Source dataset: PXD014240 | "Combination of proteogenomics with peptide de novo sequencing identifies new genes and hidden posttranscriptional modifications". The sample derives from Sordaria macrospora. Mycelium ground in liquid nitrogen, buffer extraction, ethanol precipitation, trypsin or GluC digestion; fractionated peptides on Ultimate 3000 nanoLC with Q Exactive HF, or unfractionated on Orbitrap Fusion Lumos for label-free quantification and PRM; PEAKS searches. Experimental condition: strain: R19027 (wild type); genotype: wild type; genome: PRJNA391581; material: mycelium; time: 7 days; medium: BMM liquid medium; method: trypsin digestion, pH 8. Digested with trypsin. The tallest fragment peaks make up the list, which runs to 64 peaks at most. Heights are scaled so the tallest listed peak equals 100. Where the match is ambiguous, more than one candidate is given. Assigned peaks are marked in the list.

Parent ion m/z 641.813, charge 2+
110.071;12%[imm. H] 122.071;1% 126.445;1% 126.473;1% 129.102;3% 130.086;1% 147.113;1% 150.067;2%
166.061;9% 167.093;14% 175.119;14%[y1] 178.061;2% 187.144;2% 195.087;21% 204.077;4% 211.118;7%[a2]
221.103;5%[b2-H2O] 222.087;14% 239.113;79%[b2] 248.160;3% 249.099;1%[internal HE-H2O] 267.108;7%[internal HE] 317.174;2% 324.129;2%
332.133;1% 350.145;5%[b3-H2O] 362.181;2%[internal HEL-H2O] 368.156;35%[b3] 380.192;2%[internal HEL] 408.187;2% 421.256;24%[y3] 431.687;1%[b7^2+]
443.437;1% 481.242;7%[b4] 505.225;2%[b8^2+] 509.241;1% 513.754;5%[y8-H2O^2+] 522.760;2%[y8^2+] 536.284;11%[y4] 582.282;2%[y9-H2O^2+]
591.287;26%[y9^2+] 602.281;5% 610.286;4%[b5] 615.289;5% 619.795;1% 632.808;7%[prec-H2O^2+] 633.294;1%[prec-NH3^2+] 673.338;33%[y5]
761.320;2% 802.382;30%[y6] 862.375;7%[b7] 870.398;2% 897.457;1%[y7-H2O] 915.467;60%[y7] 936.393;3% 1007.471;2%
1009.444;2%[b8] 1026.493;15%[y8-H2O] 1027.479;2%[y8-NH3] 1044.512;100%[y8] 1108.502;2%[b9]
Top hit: THELEHDFVR
Confidence in the match: 99%
Not ruled out: -
Elemental formula: C56H83N17O18; Cleavages seen: 9 of 9; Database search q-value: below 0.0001; From protein: Diphthine methyl ester synthase (SMACR_00801, A0A8S8ZV38); Residues: 257-266; Taxon: Sordaria macrospora; Order taken from the database: none